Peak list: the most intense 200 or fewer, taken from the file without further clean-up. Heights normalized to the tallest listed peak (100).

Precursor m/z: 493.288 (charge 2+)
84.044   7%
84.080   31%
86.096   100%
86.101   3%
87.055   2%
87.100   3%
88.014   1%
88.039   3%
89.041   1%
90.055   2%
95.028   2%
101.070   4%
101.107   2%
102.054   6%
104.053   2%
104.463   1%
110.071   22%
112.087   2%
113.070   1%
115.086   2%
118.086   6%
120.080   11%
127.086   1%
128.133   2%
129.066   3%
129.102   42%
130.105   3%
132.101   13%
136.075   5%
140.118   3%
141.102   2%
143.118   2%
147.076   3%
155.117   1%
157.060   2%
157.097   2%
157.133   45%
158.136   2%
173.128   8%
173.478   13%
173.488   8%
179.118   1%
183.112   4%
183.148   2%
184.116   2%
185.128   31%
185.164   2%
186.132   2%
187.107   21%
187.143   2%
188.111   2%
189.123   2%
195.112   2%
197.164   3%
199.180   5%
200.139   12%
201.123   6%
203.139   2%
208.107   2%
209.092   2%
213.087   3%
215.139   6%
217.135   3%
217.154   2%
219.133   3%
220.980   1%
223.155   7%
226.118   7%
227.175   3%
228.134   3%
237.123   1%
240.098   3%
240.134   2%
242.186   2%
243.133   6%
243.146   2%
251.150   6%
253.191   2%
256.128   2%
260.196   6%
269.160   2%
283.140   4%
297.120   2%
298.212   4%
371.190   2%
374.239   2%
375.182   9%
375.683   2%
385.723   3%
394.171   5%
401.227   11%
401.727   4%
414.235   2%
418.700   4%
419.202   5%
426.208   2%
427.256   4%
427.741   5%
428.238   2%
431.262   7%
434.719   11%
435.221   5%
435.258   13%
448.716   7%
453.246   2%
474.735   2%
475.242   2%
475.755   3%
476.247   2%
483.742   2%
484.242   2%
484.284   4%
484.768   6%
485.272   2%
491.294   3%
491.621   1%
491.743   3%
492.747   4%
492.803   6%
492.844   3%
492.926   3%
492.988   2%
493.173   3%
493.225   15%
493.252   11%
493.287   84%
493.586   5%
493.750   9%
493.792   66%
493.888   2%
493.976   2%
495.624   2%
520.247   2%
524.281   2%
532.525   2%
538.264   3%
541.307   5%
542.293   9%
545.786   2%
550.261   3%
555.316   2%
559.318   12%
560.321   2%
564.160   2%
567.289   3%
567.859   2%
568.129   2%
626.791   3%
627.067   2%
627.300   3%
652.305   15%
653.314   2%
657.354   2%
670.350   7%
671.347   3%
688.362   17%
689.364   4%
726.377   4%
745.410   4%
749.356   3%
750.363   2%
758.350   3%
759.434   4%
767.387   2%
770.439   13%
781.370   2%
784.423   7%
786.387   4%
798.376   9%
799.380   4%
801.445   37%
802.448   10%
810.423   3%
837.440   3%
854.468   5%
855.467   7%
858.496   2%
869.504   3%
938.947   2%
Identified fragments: 132.101: y1 +L, 260.196: y2 +K, 374.239: y3 +N, 431.262: y4 +G, 559.318: y5 +Q, 688.362: y6 +E, 801.445: y7 +L, 401.227: y7 2+, 185.128: b2 +AL, 298.212: b3 +L, 427.256: b4 +E, 555.316: b5 +Q, 726.377: b7 +GN, 854.468: b8 +K, 427.741: b8 2+, 242.186: y2-H2O, 414.235: y4-NH3, 542.293: y5-NH3, 670.350: y6-H2O, 784.423: y7-NH3, 837.440: b8-NH3, 157.133: a2, 484.284: prec-H2O 2+, 484.768: prec-NH3 2+, 493.287: prec 2+, 199.180: internal LL-CO, 215.139: internal LE-CO, 227.175: internal LL, 243.133: internal LE, 243.146: internal NK, 371.190: internal LEQ, 84.044: imm(E-H2O), 84.080: imm(K-NH3), 86.096: imm(L/I), 87.055: imm(N), 101.070: imm(Q), 101.107: imm(K), 102.054: imm(E), 87.100: imm(L/I) isotope, 158.136: a2 isotope, 186.132: b2 isotope, 401.727: y7 2+ isotope, 428.238: b8 2+ isotope, 485.272: prec-NH3 2+ isotope, 493.792: prec 2+ isotope, 560.321: y5 isotope, 671.347: y6-H2O isotope, 689.364: y6 isotope, 802.448: y7 isotope
Candidates, best first:
- ALLEQGNKL (99%)
Molecular formula: C43H76N12O14 | Calculated mass: 984.5604 Da | Matched intensity: 52% | Neutral mass: 984.561 Da

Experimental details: Sample: Homo sapiens. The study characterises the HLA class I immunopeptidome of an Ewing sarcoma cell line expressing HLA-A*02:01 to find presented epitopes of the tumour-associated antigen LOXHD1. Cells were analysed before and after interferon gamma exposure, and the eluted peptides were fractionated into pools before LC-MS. Sample details: run type: fraction series; strain: SK-N-MC expressing HLA-A*02:01; material: cells; health: Ewing sarcoma; treatment: interferon gamma; dose: 100 IU/mL; time: 24 h; extract: HLA class I peptides (bb7.2 immunoprecipitation); fraction: 7. No enzymatic digestion preceded the measurement of these peptides. Fragmentation: HCD; instrument: Orbitrap Fusion.